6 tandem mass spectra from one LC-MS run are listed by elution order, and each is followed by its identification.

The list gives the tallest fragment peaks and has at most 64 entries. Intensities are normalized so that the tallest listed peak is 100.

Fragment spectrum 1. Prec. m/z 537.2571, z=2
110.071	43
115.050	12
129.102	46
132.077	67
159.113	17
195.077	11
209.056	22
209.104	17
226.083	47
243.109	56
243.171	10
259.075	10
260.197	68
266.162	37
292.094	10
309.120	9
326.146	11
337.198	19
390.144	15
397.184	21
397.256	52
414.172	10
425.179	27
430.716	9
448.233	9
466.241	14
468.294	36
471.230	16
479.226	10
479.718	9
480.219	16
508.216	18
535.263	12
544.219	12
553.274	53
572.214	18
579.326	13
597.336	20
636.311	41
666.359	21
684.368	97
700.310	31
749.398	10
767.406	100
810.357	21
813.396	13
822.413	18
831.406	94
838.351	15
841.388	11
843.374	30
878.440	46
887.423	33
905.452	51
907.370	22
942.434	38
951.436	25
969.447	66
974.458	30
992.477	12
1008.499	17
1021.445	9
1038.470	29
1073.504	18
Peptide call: NQM[Oxidation]SEAHKL 99%
PTMs: oxidation on M3; Monoisotopic mass: 1072.4971 Da; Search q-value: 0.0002; Protein's organism: Homo sapiens
Explained peaks: 767.406 y7-CH4SO, 684.368 y6, 831.406 y7, 260.197 y2, 243.109 b2, 397.256 y3, 226.083 b2-NH3, 110.071 imm. H, 942.434 y8-NH3, 468.294 y4, 425.179 internal SEAH, 666.359 y6-H2O, 597.336 y5, 337.198 internal AHK, 1073.504 parent, 471.230 y8-H2O++, 390.144 b3, 466.241 internal EAHK, 579.326 y5-H2O, 813.396 y7-H2O, 326.146 b3-CH4SO, 243.171 y2-NH3

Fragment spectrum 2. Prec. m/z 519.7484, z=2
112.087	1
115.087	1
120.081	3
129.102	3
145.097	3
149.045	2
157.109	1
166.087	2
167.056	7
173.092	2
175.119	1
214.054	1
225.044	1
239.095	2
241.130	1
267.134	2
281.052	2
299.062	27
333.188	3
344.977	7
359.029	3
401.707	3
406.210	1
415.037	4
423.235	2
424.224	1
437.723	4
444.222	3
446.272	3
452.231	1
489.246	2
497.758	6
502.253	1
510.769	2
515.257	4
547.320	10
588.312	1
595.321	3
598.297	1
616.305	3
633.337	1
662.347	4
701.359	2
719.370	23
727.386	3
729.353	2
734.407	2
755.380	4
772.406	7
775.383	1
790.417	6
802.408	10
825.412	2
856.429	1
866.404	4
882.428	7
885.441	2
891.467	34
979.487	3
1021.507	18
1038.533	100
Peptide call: ATM[Oxidation]GDTLASR 90%
PTMs: oxidation on M3; Monoisotopic mass: 1037.4812 Da; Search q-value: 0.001; Protein's organism: Homo sapiens
Explained peaks: 719.370 y7, 547.320 y5, 802.408 y8-CH4SO, 866.404 y8, 662.347 y6, 446.272 y4, 333.188 y3, 145.097 a2, 701.359 y7-H2O, 173.092 b2, 175.119 y1, 112.087 imm. R-NH3, 157.109 y1-H2O

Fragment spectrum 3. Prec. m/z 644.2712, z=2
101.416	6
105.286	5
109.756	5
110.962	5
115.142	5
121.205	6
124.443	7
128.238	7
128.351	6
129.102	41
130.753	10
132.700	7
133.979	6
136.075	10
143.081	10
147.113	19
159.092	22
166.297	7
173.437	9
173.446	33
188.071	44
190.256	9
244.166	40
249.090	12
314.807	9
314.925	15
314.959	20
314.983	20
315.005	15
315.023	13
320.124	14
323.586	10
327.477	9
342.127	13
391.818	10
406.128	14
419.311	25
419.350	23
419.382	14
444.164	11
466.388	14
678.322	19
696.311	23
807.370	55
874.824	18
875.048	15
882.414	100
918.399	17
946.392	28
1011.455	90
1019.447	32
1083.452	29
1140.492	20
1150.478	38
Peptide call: M[Oxidation]EESVRGYDW 99%
PTMs: oxidation on M1; Monoisotopic mass: 1286.5238 Da; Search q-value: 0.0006; Protein's organism: Homo sapiens
Explained peaks: 882.414 y7, 1011.455 y8, 1019.447 b9-CH4SO, 1083.452 b9, 696.311 y5, 159.092 imm. W, 1140.492 y9, 406.128 b3, 320.124 y2, 342.127 b3-CH4SO, 249.090 a2, 136.075 imm. Y

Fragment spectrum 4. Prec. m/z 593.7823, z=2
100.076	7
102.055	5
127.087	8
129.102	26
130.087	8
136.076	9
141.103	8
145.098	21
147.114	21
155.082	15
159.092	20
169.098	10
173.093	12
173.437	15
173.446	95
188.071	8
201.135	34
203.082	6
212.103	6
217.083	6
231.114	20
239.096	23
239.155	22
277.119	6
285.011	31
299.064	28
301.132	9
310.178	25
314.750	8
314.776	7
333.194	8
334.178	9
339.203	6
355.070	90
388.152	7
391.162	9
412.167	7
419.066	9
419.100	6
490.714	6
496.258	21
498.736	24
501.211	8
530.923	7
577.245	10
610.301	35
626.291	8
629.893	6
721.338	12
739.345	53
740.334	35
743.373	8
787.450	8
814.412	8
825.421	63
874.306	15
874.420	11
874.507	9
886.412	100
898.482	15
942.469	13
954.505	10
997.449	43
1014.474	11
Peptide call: ATQFENWYK 99%
PTMs: none; Monoisotopic mass: 1185.5455 Da; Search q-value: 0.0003; Protein's organism: Homo sapiens
Explained peaks: 886.412 y6, 739.345 y5, 997.449 y7-NH3, 610.301 y4, 129.102 y1-H2O, 310.178 y2, 498.736 y7-H2O++, 496.258 y3, 145.098 a2, 147.114 y1, 159.092 imm. W, 155.082 b2-H2O, 173.093 b2, 721.338 y5-H2O, 1014.474 y7, 577.245 internal FENW, 136.076 imm. Y, 391.162 internal FEN, 130.087 y1-NH3, 102.055 imm. E

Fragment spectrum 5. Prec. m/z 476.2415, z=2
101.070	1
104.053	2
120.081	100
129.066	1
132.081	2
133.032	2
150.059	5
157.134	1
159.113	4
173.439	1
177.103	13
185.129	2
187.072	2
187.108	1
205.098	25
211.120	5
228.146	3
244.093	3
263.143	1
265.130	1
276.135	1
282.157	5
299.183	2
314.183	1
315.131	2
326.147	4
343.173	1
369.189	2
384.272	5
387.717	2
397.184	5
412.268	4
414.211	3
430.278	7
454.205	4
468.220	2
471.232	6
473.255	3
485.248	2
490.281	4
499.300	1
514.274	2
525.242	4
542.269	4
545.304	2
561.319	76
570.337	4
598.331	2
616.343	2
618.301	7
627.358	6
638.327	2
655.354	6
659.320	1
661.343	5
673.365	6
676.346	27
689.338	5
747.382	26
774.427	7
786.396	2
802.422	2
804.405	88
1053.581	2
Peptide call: FGADARALM 99%
PTMs: none; Monoisotopic mass: 950.4644 Da; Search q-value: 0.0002; Protein's organism: Homo sapiens
Explained peaks: 120.081 imm. F, 804.405 y8, 561.319 y5, 676.346 y6, 747.382 y7, 205.098 b2, 177.103 a2, 618.301 b6, 774.427 a8, 150.059 y1, 661.343 a7, 689.338 b7, 490.281 y4, 412.268 internal ARAL, 414.211 internal ADAR, 244.093 internal GAD, 473.255 y4-NH3, 228.146 internal AR, 299.183 internal ARA, 802.422 b8, 315.131 internal GADA, 187.072 internal AD, 104.053 imm. M, 185.129 internal AL, 786.396 y8-H2O, 343.173 internal DAR, 276.135 b3, 263.143 y2, 129.066 internal GA, 157.134 internal AL-CO, 659.320 y6-NH3, 101.070 internal GA-CO

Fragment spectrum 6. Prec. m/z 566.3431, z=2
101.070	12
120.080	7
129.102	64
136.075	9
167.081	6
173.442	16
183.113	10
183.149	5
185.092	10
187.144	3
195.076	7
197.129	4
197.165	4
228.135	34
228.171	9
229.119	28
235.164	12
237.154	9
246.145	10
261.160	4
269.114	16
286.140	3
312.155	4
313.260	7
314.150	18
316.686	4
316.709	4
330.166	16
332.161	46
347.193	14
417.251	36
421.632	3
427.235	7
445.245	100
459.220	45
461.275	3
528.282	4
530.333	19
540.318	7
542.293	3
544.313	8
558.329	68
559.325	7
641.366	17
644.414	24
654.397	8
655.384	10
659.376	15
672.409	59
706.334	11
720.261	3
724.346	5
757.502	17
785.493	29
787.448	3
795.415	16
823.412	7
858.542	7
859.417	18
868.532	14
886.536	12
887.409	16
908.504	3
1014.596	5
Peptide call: KVPSFLITQV 99%
PTMs: none; Monoisotopic mass: 1130.6699 Da; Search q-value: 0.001; Protein's organism: Homo sapiens
Explained peaks: 445.245 internal PSFL, 558.329 internal PSFLI, 672.409 b6, 332.161 internal PSF, 228.135 y2-H2O, 785.493 b7, 229.119 y2-NH3, 644.414 a6, 314.150 internal PSF-H2O, 757.502 a7, 330.166 y3-NH3, 659.376 internal PSFLIT, 868.532 b8-H2O, 347.193 y3, 101.070 imm. Q, 886.536 b8, 655.384 b6-NH3, 246.145 y2, 228.171 b2, 654.397 b6-H2O, 559.325 b5, 858.542 a8, 120.080 imm. F, 1014.596 b9, 461.275 internal SFLI, 542.293 b5-NH3

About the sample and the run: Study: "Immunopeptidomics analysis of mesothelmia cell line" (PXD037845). The sample was sourced from Homo sapiens. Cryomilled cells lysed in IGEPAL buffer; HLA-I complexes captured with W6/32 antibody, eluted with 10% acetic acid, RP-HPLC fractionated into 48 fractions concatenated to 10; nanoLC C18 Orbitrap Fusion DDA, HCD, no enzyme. Proteolytic digestion was not part of the sample preparation. Instrument: Orbitrap Fusion.